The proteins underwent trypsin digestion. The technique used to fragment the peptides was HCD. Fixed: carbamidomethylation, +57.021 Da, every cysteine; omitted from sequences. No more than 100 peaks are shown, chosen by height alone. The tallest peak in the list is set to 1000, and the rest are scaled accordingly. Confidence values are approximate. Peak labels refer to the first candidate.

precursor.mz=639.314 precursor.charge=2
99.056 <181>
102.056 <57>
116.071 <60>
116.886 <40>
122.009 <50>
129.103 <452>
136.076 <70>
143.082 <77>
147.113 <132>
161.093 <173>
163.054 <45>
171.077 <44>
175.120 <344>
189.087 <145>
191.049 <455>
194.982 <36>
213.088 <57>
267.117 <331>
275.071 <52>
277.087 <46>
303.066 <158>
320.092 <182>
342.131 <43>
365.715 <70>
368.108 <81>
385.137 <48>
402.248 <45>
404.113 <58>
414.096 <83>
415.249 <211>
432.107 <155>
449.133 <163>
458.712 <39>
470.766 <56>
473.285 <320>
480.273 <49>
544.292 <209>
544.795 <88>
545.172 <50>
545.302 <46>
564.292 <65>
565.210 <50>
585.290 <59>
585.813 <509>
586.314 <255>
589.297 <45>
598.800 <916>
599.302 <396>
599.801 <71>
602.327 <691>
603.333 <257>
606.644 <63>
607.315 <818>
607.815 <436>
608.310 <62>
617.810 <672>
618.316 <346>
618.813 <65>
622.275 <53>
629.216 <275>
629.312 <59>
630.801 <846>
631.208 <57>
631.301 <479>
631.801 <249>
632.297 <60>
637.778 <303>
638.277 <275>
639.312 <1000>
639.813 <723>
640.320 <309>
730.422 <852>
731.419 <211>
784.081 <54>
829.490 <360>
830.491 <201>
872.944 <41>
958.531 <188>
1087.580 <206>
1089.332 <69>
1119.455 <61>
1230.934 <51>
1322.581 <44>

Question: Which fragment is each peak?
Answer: y1 +R = 175.12 | y3 +NI = 402.25 | y4 +A = 473.29 | y5 +E = 602.33 | y6 +K = 730.42 | y6^2 = 365.72 | y7 +V = 829.49 | y7^2 = 415.25 | y8 +E = 958.53 | y9 +E = 1087.58 | y9^2 = 544.29 | b1 +(carb)-M(ox) = 191.05 | b2 +E = 320.09 | b3 +E = 449.13 | y8-18^2 = 470.77 | b3-64 = 385.14 | a1 = 163.05 | precursor-64^2 = 607.32 | precursor-17^2 = 630.80 | precursor^2 = 639.31 | imm. E = 102.06 | y9^2 isotope = 544.80 | y9^2 2nd isotope = 545.30 | y5 isotope = 603.33 | precursor-64^2 isotope = 607.82 | precursor-17^2 isotope = 631.30 | precursor-17^2 2nd isotope = 631.80 | precursor-17^2 3rd isotope = 632.30 | precursor^2 isotope = 639.81 | precursor^2 2nd isotope = 640.32 | y6 isotope = 731.42 | y7 isotope = 830.49

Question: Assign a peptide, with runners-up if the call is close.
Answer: (carb)-M(ox)EEVKEANIR [confident]

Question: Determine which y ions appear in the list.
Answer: y1, y3, y4, y5, y6, y7, y8 and y9.

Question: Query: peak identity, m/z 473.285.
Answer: The peak at m/z 473.285 is y4: the last 4 residues (ANIR), charge 1+.

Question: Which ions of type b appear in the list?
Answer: b1, b2 and b3.

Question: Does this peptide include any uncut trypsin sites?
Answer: Total missed: 1 (after K5).